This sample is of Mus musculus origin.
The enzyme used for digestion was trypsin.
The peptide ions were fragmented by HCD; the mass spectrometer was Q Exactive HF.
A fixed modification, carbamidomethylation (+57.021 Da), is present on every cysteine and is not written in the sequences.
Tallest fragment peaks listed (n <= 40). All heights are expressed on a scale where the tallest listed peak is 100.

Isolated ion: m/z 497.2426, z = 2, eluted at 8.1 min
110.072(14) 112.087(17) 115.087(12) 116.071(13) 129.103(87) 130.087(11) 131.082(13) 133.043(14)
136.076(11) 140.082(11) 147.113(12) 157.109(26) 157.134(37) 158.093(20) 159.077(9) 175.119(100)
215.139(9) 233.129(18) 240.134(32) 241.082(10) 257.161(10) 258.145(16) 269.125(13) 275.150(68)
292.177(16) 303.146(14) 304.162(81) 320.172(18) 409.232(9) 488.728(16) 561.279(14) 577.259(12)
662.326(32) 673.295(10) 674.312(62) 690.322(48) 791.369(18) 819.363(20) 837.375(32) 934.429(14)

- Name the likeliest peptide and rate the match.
  RYPSGEER
Conf.: almost certain, 99%

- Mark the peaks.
  112.087 is immonium R-NH3, 136.076 is immonium Y, 157.109 is y1-H2O+, 158.093 is y1-NH3+, 175.119 is y1+, 292.177 is a2+, 303.146 is b2-NH3+, 304.162 is y2+, 320.172 is b2+, 488.728 is p-NH3++, 561.279 is b5+, 577.259 is y5+, 662.326 is a6+, 673.295 is b6-NH3+, 674.312 is y6+, 690.322 is b6+, 791.369 is a7+, 819.363 is b7+, 837.375 is y7+

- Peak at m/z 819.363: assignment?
  The peak at m/z 819.363 belongs to b7+, i.e. the first 7 residues (RYPSGEE), charge 1+.